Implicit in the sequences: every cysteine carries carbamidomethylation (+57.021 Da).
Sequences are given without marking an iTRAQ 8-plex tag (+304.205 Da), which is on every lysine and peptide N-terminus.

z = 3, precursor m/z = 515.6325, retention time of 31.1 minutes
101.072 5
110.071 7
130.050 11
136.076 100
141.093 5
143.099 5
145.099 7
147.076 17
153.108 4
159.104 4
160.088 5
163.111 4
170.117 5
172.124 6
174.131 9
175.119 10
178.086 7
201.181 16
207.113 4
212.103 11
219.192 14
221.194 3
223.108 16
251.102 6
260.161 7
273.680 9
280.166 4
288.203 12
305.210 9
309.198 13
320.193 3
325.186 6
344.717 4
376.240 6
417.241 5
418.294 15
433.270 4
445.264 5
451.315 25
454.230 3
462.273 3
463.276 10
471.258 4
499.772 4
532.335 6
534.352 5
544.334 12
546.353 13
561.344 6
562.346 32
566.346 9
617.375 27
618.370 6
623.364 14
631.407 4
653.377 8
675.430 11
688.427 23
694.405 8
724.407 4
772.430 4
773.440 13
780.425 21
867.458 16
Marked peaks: 451.315 = y1 +K | 566.346 = y2 +D | 623.364 = y3 +G | 694.405 = y4 +A | 418.294 = b1 +L | 546.353 = b2 +Q | 688.427 = b4 +AA | 101.072 = imm Q | 136.076 = imm Y | 305.210 = tag ion
Best hit: LQAAYAGDK, almost certain, 99%
Organism: Penaeus vannamei | Observed mass: 1543.876 Da | Residues whose order the peaks leave open: none

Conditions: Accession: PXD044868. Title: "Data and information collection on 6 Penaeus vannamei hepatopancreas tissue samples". Derived from Penaeus vannamei. The sample: material: hepatopancreas; treatment: white spot syndrome virus infection; time: 12 h post infection. Digested with trypsin. Instrument: Q Exactive HF.